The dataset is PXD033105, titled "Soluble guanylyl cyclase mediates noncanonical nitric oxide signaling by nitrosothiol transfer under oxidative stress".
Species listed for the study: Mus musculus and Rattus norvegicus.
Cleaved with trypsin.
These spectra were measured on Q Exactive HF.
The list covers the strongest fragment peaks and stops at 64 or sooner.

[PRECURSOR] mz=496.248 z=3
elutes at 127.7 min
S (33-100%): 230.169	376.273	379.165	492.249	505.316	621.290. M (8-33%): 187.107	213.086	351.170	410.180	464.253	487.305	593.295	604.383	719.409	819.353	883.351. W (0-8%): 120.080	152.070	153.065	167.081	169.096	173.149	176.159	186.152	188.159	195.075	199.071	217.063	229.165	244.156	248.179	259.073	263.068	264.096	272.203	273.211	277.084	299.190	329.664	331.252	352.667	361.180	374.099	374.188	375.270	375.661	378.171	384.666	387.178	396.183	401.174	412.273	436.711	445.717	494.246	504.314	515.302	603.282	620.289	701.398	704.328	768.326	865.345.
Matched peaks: [(376.273, "y1 +K[+229.1629]"), (505.316, "y2 +E"), (604.383, "y3 +V"), (719.409, "y4 +D"), (379.165, "b1 +[+229.1629]-C[+45.9877]"), (492.249, "b2 +L"), (621.290, "b3 +E"), (768.326, "b4 +M[+15.9949]"), (883.351, "b5 +D"), (487.305, "y2-H2O"), (244.156, "y2-H2O(2+)"), (701.398, "y4-H2O"), (603.282, "b3-H2O"), (704.328, "b4-CH4SO"), (819.353, "b5-CH4SO"), (865.345, "b5-H2O"), (351.170, "a1"), (464.253, "a2"), (593.295, "a3"), (259.073, "int. EM[+15.9949]-H2O"), (263.068, "int. M[+15.9949]D"), (277.084, "int. EM[+15.9949]"), (230.169, "cleaved tag")]
Likeliest peptide: [+229.1629]-C[+45.9877]LEM[+15.9949]DVEK[+229.1629]
Assignment confidence: 99%
PTMs: a TMT 6/10/11-plex tag on the N-terminus, methylthio (MMTS) blocking on C1, oxidation on M4 and a TMT 6/10/11-plex tag on K8; Calculated monoisotopic mass: 1485.7283 Da; Intensity explained: 78%; Stretches of unproven order: none